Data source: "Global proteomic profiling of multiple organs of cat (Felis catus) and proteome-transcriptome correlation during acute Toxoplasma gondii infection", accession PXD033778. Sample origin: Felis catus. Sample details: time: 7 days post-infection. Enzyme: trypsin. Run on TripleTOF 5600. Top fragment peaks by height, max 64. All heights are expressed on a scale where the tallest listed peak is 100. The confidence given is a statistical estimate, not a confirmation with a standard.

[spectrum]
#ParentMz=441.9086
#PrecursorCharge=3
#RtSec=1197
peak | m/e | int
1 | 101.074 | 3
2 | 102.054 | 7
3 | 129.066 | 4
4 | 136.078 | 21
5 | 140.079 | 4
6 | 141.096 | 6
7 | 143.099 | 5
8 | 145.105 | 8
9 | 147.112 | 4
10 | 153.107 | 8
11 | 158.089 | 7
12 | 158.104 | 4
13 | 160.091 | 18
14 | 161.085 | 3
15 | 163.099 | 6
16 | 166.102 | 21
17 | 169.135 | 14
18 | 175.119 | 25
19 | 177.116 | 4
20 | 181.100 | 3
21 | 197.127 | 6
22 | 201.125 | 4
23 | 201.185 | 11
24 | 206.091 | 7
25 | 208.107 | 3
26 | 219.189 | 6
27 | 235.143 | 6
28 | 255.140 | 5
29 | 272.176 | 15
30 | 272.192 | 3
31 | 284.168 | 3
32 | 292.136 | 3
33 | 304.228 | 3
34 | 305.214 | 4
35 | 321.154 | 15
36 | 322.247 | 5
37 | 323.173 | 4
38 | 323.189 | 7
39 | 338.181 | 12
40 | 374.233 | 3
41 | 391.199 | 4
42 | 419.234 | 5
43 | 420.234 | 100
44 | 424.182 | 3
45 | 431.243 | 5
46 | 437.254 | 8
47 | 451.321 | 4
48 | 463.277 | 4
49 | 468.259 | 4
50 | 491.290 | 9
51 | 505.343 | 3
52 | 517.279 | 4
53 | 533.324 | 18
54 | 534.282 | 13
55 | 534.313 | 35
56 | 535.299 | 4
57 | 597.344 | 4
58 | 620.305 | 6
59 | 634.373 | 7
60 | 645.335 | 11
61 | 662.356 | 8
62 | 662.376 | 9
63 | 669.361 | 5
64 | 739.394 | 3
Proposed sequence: (+304.21)-DLEQPVYR
Match probability: 0.99
PTMs: an iTRAQ 8-plex tag on the N-terminus
Molecular formula: C52[13C]7H94N15[15N]O18
Intensity explained: 53%
Cleavages seen: 7 of 7
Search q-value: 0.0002
Order not fixed by the main ion series: none
Assigned peaks: b1 = 420.234, y4 = 534.313, y1 = 175.119, Y immonium = 136.078, b2 = 533.324, y2-NH3 = 321.154, internal PV-CO = 169.135, y2 = 338.181, y5-NH3 = 645.335, b3 = 662.376, y5 = 662.356, y3 = 437.254, E immonium = 102.054, a3 = 634.373, internal PV = 197.127, tag ion = 305.214, y5-NH3^2+ = 323.173, y4-NH3 = 517.279